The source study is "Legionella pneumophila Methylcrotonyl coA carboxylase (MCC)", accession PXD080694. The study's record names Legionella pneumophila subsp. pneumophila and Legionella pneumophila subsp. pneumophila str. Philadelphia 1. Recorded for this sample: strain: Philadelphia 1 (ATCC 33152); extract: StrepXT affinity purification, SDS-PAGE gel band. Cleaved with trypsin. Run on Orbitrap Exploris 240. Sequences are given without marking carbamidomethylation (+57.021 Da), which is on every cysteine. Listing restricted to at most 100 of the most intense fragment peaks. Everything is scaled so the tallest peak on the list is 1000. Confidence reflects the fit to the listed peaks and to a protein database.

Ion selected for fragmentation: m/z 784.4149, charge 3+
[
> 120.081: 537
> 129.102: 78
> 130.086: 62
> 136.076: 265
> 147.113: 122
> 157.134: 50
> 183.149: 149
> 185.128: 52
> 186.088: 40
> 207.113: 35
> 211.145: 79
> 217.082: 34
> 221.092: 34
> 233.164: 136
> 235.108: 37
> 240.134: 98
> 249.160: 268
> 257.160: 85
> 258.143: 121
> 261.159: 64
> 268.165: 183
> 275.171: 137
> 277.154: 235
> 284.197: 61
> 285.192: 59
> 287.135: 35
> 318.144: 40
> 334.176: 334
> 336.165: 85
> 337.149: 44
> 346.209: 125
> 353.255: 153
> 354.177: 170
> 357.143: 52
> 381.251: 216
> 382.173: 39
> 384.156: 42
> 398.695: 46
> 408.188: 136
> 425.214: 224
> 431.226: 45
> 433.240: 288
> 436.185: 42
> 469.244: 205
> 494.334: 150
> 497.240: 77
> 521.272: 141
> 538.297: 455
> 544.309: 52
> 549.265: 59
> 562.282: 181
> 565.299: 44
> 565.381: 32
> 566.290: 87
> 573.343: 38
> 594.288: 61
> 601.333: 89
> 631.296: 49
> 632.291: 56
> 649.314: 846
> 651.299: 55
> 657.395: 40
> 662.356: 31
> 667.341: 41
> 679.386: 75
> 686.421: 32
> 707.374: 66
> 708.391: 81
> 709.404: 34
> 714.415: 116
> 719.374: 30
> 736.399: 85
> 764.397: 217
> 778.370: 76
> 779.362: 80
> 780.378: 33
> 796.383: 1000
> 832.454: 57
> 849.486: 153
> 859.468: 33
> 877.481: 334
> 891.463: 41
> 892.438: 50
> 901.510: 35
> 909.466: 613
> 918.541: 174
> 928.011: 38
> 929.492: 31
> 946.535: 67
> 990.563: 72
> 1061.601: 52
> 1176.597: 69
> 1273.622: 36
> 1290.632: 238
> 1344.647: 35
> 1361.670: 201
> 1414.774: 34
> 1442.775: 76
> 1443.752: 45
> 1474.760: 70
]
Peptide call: LYGYPIGIIANN(-17.03)GILFSESAQK, probability 50%; or LYGYPIGIIAN(-17.03)NGILFSESAQK, probability 25%
Explained peaks, assuming the first:
120.081: immonium F
129.102: y1-H2O
130.086: y1-NH3
136.076: immonium Y
147.113: y1
157.134: int IA-CO
183.149: int PI-CO
185.128: int IA
186.088: int AN
207.113: int FS-CO
211.145: int PI
217.082: int SE
221.092: int YG
233.164: int LF-CO
235.108: int FS
249.160: a2
257.160: y2-H2O
258.143: y2-NH3
261.159: int LF
268.165: int PIG
275.171: y2
277.154: b2
284.197: int IGI
287.135: int SAQ
318.144: int GYP
334.176: b3
346.209: y3
381.251: int PIGI
382.173: int NN(-17.03)GI
384.156: int YGY
398.695: y7 2+
431.226: int GYPI
433.240: y4
469.244: a4
494.334: int PIGII
497.240: b4
562.282: y5
594.288: b5
632.291: y6-NH3
649.314: y6
707.374: b6
736.399: a7
764.397: b7
778.370: y7-H2O
779.362: y7-NH3
796.383: y7
849.486: a8
859.468: b8-H2O
877.481: b8
891.463: y8-H2O
892.438: y8-NH3
909.466: y8
990.563: b9
1061.601: b10
1176.597: y11
1290.632: y12
1344.647: y13-NH3
1361.670: y13
1414.774: a14
1442.775: b14
1474.760: y14